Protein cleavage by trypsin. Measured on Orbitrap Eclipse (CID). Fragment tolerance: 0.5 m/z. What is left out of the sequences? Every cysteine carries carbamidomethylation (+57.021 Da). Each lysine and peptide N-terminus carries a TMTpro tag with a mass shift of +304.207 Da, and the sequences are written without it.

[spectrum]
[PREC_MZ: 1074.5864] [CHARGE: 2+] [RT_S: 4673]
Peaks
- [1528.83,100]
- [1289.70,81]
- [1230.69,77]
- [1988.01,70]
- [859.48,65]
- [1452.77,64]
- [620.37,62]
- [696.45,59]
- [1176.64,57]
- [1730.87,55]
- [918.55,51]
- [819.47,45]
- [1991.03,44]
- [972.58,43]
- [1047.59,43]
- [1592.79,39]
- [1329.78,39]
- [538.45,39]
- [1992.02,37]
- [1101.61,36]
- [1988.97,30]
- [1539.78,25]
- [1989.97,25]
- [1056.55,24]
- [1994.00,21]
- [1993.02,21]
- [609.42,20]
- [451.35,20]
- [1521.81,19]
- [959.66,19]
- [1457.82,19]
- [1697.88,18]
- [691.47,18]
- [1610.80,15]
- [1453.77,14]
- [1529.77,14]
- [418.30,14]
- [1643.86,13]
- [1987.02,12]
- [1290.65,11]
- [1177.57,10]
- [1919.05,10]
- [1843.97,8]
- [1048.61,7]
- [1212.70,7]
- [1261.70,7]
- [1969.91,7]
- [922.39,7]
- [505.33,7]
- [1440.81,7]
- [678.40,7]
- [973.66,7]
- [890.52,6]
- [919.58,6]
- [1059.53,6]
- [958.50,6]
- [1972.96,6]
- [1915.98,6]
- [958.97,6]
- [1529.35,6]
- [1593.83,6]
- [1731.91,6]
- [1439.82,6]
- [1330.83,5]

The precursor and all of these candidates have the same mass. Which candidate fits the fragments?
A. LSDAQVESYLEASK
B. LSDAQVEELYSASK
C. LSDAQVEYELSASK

Best fit: B

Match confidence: 99%
Labelled peaks: 451.35 y1, 538.45 y2, 609.42 y3, 696.45 y4, 859.48 y5, 972.58 y6, 1101.61 y7, 1230.69 y8, 1329.78 y9, 1457.82 y10, 1528.83 y11, 1643.86 y12, 1730.87 y13, 418.30 b1, 505.33 b2, 620.37 b3, 691.47 b4, 819.47 b5, 918.55 b6, 1047.59 b7, 1176.64 b8, 1289.70 b9, 1452.77 b10, 1539.78 b11, 1610.80 b12, 1697.88 b13, 678.40 y4-H2O, 1212.70 y8-H2O, 1439.82 y10-H2O, 1440.81 y10-NH3, 1521.81 b11-H2O, 1592.79 b12-H2O, 890.52 a6, 1261.70 a9, 919.58 b6 isotope, 973.66 y6 isotope, 1048.61 b7 isotope, 1177.57 b8 isotope, 1290.65 b9 isotope, 1330.83 y9 isotope, 1453.77 b10 isotope, 1731.91 y13 isotope